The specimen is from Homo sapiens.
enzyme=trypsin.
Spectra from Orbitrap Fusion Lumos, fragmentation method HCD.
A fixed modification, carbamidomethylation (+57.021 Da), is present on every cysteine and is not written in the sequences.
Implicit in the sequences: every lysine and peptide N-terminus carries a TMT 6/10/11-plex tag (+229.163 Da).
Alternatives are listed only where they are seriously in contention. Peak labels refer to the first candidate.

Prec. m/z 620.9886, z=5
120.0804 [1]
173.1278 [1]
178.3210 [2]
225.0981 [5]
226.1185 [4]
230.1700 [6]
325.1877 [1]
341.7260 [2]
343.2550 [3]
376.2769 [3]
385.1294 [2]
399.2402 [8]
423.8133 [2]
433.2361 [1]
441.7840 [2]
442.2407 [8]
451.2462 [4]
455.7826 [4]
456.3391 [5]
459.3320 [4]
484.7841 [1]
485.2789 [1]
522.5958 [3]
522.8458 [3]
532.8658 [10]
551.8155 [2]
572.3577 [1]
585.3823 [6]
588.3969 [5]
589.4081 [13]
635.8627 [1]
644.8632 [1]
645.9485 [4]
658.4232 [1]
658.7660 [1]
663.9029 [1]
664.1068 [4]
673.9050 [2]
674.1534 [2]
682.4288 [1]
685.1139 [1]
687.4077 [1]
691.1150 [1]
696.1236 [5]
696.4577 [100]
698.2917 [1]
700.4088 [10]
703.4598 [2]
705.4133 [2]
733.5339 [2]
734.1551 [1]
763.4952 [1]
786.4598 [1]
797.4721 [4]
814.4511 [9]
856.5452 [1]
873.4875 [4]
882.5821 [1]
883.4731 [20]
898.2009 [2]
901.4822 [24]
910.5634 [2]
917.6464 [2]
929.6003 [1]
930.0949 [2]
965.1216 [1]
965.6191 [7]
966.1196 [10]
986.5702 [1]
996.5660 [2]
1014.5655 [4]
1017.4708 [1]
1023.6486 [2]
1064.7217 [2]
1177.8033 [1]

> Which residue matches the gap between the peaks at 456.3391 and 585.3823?
The observed gap, 129.0432, agrees with the residue mass of glutamate (E), 129.0426.

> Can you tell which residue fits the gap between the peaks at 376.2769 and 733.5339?
Measured gap 357.2570 versus residue mass 357.2579: a match to lysine (K) with a TMT 6/10/11-plex tag.

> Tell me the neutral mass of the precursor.
In daltons, 3099.907, from (m/z − 1.00728) × 5.

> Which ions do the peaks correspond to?
y1 +K: 376.28
y2 +K: 733.53
y3++ +I: 423.81
y4++ +A: 459.33
y5 +F: 1064.72
y5++: 532.87
y6 +I: 1177.80
y6++: 589.41
y7++ +I: 645.95
y8++ +D: 703.46
y9+++ +K: 588.40
y11+++ +QV: 664.11
y12+++ +P: 696.46
y13+++ +I: 734.16
b1 +I: 343.26
b2 +L: 456.34
b3 +E: 585.38
b4 +D: 700.41
b5 +N: 814.45
b6 +S: 901.48
b7 +I: 1014.57
b6-H2O: 883.47
b7-H2O: 996.57
a5: 786.46
a6: 873.49
a7: 986.57
PQ internal: 226.12
PQV internal: 325.19
VKD internal: 572.36
PQVKD internal: 797.47
PQVKDI internal: 910.56
imm. F: 120.08
tag ion: 230.17

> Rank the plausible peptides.
ILEDNSIPQVKDIIFAIKK
Match confidence: 0.99

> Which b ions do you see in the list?
b1, b2, b3, b4, b5, b6 and b7.

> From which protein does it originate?
Pyruvate dehydrogenase E1 component subunit beta, mitochondrial (PDHB, P11177), residues 337 to 355.

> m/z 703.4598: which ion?
m/z 703.4598 is y8++: the last 8 residues (DIIFAIKK), charge 2+.

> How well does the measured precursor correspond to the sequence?
Calculated m/z: 620.9889; error: -0.5 ppm.